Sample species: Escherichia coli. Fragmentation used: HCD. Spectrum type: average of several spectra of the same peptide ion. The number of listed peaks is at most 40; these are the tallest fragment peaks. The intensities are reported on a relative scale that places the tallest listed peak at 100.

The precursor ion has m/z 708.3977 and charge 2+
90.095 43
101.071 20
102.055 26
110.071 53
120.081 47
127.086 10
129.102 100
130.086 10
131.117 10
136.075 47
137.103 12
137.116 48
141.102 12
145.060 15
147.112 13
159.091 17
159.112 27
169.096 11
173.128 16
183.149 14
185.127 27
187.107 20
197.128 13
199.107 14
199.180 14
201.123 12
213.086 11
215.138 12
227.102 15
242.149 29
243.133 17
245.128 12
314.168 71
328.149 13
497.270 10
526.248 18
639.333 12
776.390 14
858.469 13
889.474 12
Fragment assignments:
185.127 y1
314.168 y2
526.248 y4
639.333 y5
776.390 y6
889.474 y7
187.107 b2
169.096 b2-H2O
159.112 a2
101.071 imm(Q)
102.055 imm(E)
110.071 imm(H)
Suggested sequence: SVLQVLHIPDER[Label:13C(6)15N(4)] (secure, 99%)
PTMs: a heavy SILAC label on R12
Molecular formula: C56[13C]6H104N14[15N]4O19
Calculated monoisotopic mass: 1414.7808 Da
Matched intensity: 34%
Bonds covered: 7 of 11
Species: Escherichia coli